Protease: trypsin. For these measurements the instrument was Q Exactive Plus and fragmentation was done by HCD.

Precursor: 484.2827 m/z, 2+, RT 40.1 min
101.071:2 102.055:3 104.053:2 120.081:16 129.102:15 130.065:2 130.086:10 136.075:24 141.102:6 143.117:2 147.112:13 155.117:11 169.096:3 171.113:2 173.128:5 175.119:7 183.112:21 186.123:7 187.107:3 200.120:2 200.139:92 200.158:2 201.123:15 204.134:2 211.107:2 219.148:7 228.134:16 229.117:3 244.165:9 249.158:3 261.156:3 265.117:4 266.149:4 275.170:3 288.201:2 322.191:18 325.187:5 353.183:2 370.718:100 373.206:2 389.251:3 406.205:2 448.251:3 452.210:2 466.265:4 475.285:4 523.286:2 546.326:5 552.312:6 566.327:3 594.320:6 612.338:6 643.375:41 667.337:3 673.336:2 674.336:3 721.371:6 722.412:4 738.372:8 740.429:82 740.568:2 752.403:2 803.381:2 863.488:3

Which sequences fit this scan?
NLPPASLGAK (98%)

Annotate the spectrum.
- 129.102: y1-18
- 130.086: y1-17
- 141.102: internal-PA-28
- 143.117: internal-LG-28
- 147.112: y1
- 169.096: internal-PA
- 171.113: internal-LG
- 200.139: a2
- 201.123: y2-17
- 211.107: b2-17
- 228.134: b2
- 266.149: internal-PPA
- 275.170: y3
- 322.191: y7^2
- 325.187: b3
- 353.183: internal-PPAS
- 370.718: y8^2
- 466.265: internal-PPASL
- 475.285: y5
- 523.286: internal-PPASLG
- 546.326: y6
- 643.375: y7
- 722.412: y8-18
- 740.429: y8

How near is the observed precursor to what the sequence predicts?
Calculated m/z: 484.2822; error: +1.0 ppm.

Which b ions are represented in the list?
b2 and b3.

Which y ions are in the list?
y1, y3, y5, y6, y7 and y8.

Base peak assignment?
The peak at m/z 370.718 is y8^2: the last 8 residues (PPASLGAK), charge 2+.